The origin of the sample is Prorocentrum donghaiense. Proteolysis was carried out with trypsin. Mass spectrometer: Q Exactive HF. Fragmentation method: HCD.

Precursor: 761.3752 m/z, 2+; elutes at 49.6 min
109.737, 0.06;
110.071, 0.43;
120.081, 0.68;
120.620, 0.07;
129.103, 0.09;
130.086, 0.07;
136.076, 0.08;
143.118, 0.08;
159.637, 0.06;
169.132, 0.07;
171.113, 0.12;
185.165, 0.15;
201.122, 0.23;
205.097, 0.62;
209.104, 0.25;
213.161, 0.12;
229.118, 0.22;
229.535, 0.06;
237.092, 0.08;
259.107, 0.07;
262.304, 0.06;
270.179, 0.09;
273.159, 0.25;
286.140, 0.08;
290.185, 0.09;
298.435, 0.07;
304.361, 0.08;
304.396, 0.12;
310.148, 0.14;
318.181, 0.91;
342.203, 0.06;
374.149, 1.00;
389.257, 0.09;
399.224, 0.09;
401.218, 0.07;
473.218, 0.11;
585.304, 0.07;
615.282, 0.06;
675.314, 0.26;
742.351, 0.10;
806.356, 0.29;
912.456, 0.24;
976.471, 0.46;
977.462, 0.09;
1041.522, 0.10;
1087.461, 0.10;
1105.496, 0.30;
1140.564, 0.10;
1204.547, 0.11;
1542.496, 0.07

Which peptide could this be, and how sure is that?
1. FGIVEGLMTTVHAM(ox) (confidence 0.90)
2. FGIVEGLMTTVH(ox)AM (confidence 0.10)
The fragments leave the site open.

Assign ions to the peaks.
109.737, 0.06 [unassigned];
110.071, 0.43 [immonium H];
120.081, 0.68 [immonium F];
120.620, 0.07 [unassigned];
129.103, 0.09 [unassigned];
130.086, 0.07 [unassigned];
136.076, 0.08 [unassigned];
143.118, 0.08 [internal-GI-CO];
159.637, 0.06 [unassigned];
169.132, 0.07 [unassigned];
171.113, 0.12 [internal-GI];
185.165, 0.15 [internal-IV-CO];
201.122, 0.23 [internal-TV];
205.097, 0.62 [b2];
209.104, 0.25 [internal-HA];
213.161, 0.12 [internal-IV];
229.118, 0.22 [internal-VE];
229.535, 0.06 [unassigned];
237.092, 0.08 [y2];
259.107, 0.07 [unassigned];
262.304, 0.06 [unassigned];
270.179, 0.09 [internal-GIV];
273.159, 0.25 [unassigned];
286.140, 0.08 [internal-VEG];
290.185, 0.09 [a3];
298.435, 0.07 [unassigned];
304.361, 0.08 [unassigned];
304.396, 0.12 [unassigned];
310.148, 0.14 [y3-CH4SO];
318.181, 0.91 [b3];
342.203, 0.06 [internal-IVE];
374.149, 1.00 [y3];
389.257, 0.09 [unassigned];
399.224, 0.09 [internal-GIVE];
401.218, 0.07 [unassigned];
473.218, 0.11 [y4];
585.304, 0.07 [b6-H2O];
615.282, 0.06 [unassigned];
675.314, 0.26 [y6];
742.351, 0.10 [y7-CH4SO];
806.356, 0.29 [y7];
912.456, 0.24 [y9-CH4SO];
976.471, 0.46 [y9];
977.462, 0.09 [unassigned];
1041.522, 0.10 [unassigned];
1087.461, 0.10 [unassigned];
1105.496, 0.30 [y10];
1140.564, 0.10 [y11-CH4SO];
1204.547, 0.11 [unassigned];
1542.496, 0.07 [unassigned]

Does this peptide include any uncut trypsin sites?
Zero missed sites.

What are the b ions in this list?
b2 and b3.

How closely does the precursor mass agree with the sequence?
Taking 761.3756 as the calculated m/z, the error equals -0.6 ppm.